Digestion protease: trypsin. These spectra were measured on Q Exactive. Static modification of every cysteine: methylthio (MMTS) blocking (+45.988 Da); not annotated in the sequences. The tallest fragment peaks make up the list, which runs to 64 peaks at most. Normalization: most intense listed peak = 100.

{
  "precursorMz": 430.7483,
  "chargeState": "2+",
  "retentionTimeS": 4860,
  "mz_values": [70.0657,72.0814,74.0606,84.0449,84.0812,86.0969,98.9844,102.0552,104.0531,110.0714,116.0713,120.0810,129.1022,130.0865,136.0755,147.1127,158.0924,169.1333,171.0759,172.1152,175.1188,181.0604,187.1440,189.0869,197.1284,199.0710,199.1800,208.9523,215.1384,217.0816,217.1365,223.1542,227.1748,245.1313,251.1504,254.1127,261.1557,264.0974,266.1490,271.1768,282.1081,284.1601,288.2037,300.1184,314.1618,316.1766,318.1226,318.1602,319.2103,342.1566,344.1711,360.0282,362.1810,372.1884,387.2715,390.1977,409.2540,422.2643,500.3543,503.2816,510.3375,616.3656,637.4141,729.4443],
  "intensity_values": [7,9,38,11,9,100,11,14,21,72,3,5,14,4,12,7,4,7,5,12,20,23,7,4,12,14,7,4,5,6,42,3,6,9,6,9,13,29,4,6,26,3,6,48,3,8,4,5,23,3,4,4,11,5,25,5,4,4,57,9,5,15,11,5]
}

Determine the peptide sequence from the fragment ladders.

The precursor is at m/z 430.7483, its charge is 2+, and its neutral mass is 859.482 Da.

We read the y series from the C-terminus, starting from water plus a proton (19.018):
y1 147.1127: +128.0949 = K
y2 261.1557: +114.0430 = N
y3 390.1977: +129.0420 = E
y4 503.2816: +113.0839 = L/I
y5 616.3656: +113.0840 = L/I
y6 729.4443: +113.0787 = L/I
The gap from the last y ion to the whole peptide (MH+) is 131.05, which corresponds to M

The peptide MLLLENK is the match, with a theoretical mass of 859.484 Da. The steps do not tell L from I, so the letters chosen there are not shown by the ladders.

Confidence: 99%
Marked peaks: 86.0969 is imm. L/I | 217.1365 is a(2) | 104.0531 is imm. M | 616.3656 is y(5) | 129.1022 is y(1)-18 | 102.0552 is imm. E | 261.1557 is y(2) | 84.0449 is imm. E-18 | 84.0812 is imm. K-17 | 503.2816 is y(4) | 245.1313 is b(2) | 147.1127 is y(1) | 729.4443 is y(6) | 372.1884 is y(3)-18 | 390.1977 is y(3) | 130.0865 is y(1)-17